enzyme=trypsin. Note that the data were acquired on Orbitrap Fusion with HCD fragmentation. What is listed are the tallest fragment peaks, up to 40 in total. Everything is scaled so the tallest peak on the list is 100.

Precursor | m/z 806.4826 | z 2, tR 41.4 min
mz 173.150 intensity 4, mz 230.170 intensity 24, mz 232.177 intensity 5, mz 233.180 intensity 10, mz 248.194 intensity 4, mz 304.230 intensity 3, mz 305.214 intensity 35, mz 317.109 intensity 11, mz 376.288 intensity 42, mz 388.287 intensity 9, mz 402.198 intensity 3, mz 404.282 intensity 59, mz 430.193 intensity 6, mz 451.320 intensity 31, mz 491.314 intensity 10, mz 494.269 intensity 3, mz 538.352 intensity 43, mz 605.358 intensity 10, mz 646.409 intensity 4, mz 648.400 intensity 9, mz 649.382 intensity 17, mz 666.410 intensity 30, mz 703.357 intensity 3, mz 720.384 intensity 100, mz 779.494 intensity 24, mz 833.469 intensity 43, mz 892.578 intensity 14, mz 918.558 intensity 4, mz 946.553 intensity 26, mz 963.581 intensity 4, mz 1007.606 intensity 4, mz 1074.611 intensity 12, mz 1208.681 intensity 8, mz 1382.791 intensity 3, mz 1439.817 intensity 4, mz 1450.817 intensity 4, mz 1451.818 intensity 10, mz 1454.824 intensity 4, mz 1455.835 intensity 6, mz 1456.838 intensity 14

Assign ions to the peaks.
- y1 +K(tmtpro), 451.320
- y2 +S, 538.352
- y3 +Q, 666.410
- y4 +I, 779.494
- y5 +I, 892.578
- y6 +D, 1007.606
- y8 +SN, 1208.681
- b1 +(tmtpro)-V, 404.282
- b2 +S, 491.314
- b3 +N, 605.358
- b4 +D, 720.384
- b5 +I, 833.469
- b6 +I, 946.553
- b7 +Q, 1074.611
- y3-18, 648.400
- y3-17, 649.382
- b4-17, 703.357
- a1, 376.288
- a6, 918.558
- int. SND, 317.109
- int. SNDI, 430.193
- tag ion, 305.214

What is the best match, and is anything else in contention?
* (tmtpro)-VSNDIIQSK(tmtpro) (0.99)